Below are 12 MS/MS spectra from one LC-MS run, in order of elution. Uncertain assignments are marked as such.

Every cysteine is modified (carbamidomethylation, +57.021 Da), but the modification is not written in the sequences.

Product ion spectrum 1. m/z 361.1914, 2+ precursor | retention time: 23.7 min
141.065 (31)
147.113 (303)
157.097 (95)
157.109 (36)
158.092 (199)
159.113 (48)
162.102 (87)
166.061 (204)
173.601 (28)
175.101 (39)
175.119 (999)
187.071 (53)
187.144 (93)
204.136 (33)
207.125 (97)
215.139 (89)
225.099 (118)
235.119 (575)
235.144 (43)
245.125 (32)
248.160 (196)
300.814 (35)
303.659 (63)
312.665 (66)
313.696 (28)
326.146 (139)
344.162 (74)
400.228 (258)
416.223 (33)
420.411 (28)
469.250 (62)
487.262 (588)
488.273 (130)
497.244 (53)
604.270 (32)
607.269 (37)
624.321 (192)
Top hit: unassigned

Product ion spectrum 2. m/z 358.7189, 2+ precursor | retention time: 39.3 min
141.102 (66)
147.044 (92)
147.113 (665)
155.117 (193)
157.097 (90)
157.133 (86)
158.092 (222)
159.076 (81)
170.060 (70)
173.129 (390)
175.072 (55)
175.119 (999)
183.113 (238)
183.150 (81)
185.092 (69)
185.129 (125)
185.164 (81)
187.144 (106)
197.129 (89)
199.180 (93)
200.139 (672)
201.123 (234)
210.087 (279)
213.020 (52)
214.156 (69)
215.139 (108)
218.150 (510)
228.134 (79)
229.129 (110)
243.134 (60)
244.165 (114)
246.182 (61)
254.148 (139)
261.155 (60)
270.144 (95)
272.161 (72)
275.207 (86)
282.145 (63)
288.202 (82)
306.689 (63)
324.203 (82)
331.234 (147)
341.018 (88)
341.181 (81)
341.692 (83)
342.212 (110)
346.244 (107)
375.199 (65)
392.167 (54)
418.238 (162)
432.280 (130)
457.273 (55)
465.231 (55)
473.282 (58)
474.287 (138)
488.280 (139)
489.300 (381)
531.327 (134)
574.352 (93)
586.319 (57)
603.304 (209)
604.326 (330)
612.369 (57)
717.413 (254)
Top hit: NLGTIAK
Conf.: 75%
Fragment assignments: 147.113 is y1, 218.150 is y2, 331.234 is y3, 432.280 is y4, 489.300 is y5, 228.134 is b2, 201.123 is y2-17, 200.139 is a2, 254.148 is internal LGT-18, 272.161 is internal LGT

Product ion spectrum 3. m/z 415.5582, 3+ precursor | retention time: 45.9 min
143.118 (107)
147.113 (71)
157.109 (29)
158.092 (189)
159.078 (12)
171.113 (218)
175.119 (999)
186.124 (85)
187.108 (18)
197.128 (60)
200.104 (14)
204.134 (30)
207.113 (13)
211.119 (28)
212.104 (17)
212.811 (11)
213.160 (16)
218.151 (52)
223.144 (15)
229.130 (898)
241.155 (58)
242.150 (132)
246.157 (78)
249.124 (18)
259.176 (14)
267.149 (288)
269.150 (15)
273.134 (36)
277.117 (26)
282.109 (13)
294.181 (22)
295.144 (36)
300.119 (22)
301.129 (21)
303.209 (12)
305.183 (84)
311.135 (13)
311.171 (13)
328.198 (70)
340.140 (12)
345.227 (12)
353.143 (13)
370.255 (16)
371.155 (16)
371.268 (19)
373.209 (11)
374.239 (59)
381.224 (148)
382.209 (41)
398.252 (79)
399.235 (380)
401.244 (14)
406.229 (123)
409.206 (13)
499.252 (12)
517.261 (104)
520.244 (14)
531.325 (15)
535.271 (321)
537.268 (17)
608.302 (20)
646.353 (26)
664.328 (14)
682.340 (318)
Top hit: SAQQALDLDRK
Conf.: 55%
Fragment assignments: 147.113 is y1, 531.325 is y4, 646.353 is y5, 159.078 is b2
Probable co-eluting peptide: FFETSAK (2+), giving 218.151 is y2, 295.144 is b2, 305.183 is y3, 406.229 is y4, 535.271 is y5, 682.340 is y6

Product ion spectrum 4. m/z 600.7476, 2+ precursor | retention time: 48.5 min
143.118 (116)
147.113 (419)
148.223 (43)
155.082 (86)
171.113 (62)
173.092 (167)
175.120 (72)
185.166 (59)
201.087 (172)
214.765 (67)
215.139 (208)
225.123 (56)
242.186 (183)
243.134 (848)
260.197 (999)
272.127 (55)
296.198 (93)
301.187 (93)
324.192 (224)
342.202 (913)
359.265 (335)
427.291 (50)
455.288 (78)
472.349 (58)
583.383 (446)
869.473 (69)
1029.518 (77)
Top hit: unassigned

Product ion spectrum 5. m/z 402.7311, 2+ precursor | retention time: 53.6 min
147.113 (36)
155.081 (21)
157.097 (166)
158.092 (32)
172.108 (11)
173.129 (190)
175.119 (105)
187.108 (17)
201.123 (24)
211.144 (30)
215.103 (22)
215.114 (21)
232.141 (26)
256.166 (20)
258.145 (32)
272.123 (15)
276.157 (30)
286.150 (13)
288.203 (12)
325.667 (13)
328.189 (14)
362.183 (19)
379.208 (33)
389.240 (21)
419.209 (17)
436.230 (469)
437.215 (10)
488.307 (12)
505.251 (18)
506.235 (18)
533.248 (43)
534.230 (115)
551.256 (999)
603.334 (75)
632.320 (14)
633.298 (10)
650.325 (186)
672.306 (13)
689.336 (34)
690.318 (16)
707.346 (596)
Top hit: unassigned

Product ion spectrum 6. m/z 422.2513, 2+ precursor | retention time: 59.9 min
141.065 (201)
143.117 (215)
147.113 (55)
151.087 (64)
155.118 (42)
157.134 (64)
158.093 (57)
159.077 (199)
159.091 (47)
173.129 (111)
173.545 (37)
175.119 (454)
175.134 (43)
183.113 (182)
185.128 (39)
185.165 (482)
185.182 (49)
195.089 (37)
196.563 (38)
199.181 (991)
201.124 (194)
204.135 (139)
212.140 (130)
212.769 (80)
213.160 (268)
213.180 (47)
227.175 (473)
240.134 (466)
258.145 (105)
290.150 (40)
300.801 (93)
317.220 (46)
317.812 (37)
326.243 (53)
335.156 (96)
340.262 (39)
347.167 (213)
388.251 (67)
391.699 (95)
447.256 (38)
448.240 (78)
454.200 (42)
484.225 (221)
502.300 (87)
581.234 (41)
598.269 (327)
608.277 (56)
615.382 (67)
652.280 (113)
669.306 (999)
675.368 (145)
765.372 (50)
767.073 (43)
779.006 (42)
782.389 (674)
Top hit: EVLNALGK
Conf.: 90%
PTMs: none
Chemical formula: C37H66N10O12
Fragment assignments: 147.113 is y1, 204.135 is y2, 317.220 is y3, 388.251 is y4, 502.300 is y5, 615.382 is y6, 201.124 is a2
Probable co-eluting peptide: GTVIIIANHGDR (3+), giving 159.077 is b2, 175.119 is y1, 258.145 is b3, 347.167 is y3, 484.225 is y4, 598.269 is y5, 669.306 is y6, 782.389 is y7

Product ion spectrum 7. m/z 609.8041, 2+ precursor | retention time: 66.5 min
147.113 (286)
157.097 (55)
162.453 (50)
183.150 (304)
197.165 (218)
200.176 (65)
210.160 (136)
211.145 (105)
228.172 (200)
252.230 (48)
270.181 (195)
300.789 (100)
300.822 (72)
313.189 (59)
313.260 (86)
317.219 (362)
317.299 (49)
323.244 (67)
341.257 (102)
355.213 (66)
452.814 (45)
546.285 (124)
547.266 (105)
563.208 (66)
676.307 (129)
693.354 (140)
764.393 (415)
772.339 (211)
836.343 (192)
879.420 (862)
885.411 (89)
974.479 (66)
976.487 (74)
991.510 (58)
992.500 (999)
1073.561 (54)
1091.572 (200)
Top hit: VGLICEGAPM(+15.99)R
Conf.: 85%
PTMs: oxidation on M10
Chemical formula: C50H87N15O16S2
Fragment assignments: 547.266 is y5, 676.307 is y6, 836.343 is y7, 157.097 is b2, 270.181 is b3, 772.339 is y7-64
Probable co-eluting peptide: KVINAFNDGLK (2+), giving 147.113 is y1, 228.172 is b2, 317.219 is y3, 341.257 is b3, 546.285 is y5, 693.354 is y6, 764.393 is y7

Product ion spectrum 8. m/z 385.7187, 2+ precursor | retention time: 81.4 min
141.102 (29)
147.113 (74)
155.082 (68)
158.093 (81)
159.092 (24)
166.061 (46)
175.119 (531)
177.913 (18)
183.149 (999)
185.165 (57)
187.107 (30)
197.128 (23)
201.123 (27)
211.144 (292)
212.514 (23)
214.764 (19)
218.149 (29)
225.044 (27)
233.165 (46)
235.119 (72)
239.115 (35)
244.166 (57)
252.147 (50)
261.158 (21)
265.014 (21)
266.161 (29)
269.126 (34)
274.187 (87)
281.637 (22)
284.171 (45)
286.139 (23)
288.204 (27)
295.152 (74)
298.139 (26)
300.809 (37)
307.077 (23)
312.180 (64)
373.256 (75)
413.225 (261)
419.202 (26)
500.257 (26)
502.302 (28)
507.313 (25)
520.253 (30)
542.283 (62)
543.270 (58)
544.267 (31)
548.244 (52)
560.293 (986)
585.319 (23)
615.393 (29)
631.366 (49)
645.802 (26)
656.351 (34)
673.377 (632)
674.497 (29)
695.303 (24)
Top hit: none found

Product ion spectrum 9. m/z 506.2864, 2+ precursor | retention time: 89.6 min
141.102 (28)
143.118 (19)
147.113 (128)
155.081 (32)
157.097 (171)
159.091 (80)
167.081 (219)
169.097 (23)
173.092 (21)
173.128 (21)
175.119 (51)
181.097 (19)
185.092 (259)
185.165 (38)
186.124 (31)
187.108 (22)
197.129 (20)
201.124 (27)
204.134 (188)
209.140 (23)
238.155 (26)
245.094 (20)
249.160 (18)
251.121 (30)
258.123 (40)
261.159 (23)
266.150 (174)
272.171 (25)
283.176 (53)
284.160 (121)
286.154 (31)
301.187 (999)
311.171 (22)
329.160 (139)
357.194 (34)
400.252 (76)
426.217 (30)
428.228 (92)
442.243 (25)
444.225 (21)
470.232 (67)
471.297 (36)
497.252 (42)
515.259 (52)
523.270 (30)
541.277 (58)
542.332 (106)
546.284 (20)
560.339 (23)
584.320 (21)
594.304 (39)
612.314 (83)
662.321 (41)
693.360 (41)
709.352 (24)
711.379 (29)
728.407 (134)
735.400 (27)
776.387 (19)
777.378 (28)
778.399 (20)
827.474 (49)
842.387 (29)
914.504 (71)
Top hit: unknown

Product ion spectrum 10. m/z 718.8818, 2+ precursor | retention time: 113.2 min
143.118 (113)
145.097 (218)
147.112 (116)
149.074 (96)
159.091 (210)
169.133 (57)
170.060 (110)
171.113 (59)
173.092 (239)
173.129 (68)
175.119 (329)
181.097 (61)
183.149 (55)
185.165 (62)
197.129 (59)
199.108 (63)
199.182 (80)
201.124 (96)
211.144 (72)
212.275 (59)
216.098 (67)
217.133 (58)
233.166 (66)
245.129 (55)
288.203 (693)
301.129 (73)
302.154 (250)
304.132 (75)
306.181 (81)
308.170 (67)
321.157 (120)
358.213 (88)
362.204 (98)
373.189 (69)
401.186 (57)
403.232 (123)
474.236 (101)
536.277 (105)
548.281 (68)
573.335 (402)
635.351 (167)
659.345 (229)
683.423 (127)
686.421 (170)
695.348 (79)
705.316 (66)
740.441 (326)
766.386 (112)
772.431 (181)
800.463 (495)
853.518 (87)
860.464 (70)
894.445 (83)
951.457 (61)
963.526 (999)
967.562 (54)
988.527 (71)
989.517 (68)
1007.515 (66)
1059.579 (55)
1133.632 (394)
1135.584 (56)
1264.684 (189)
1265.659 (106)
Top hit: none found
Some peaks fit a peptide that may have been co-isolated: GIHVEVPGAEAENLGPLQVAR (3+), giving 171.113 is b2, 175.119 is y1, 308.170 is b3, 635.351 is b6, 683.423 is y6, 740.441 is y7, 860.464 is b9

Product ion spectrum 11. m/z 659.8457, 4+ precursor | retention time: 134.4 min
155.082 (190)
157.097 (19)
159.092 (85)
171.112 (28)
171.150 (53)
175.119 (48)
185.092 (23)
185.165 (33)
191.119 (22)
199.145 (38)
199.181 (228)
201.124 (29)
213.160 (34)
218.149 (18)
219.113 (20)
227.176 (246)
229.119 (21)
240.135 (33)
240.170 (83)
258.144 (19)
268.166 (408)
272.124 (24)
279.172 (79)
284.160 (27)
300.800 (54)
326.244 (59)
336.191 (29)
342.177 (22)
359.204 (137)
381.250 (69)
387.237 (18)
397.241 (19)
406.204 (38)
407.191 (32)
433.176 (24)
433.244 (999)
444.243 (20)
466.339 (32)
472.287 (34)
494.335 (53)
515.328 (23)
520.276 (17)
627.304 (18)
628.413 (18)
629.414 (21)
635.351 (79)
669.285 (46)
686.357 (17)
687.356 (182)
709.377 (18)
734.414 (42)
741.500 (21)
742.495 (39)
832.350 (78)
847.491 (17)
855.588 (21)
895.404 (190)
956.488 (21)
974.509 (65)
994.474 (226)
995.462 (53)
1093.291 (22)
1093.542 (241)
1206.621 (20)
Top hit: no reliable match

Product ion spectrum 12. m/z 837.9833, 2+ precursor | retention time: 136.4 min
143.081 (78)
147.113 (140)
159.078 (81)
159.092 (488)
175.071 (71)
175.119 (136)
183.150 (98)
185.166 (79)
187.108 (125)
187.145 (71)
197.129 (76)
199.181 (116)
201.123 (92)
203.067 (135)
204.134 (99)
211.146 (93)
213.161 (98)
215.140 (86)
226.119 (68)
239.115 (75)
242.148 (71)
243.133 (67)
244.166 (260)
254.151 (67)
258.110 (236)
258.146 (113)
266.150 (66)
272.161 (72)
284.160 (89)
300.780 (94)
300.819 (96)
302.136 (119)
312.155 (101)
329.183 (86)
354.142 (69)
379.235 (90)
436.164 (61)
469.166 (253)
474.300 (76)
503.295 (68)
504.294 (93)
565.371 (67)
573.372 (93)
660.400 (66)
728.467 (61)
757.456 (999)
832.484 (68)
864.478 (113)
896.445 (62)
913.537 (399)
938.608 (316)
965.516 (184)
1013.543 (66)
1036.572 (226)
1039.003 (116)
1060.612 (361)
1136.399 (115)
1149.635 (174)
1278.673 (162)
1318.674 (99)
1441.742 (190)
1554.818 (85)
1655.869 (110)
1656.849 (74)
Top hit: no reliable match
Some peaks fit a peptide that may have been co-isolated: HTDDPDRNKDQLLELIGDVIFGVPSVIVSR (4+), giving 175.119 is y1, 239.115 is b2, 354.142 is b3, 469.166 is b4, 474.300 is y4, 573.372 is y5, 660.400 is y6, 757.456 is y7, 1060.612 is y10

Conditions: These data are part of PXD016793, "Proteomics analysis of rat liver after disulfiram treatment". The specimen is from Rattus norvegicus. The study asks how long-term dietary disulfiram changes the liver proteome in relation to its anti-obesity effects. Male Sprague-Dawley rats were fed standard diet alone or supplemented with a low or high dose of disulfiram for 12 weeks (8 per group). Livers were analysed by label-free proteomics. Liver homogenized in sodium deoxycholate buffer, reduced/alkylated (TCEP, chloroacetamide), trypsin digested, SDB-RPS StageTip cleanup; nanoLC C18 120 min gradient, Q Exactive HF-X DDA top20 HCD positive mode; MaxQuant LFQ. Experimental condition: strain: Sprague-Dawley; material: liver; treatment: none (standard diet alone); dose: 0 mg/kg body weight; medium: standard diet; time: 12 weeks. The proteins underwent trypsin digestion. Fragmentation used: HCD.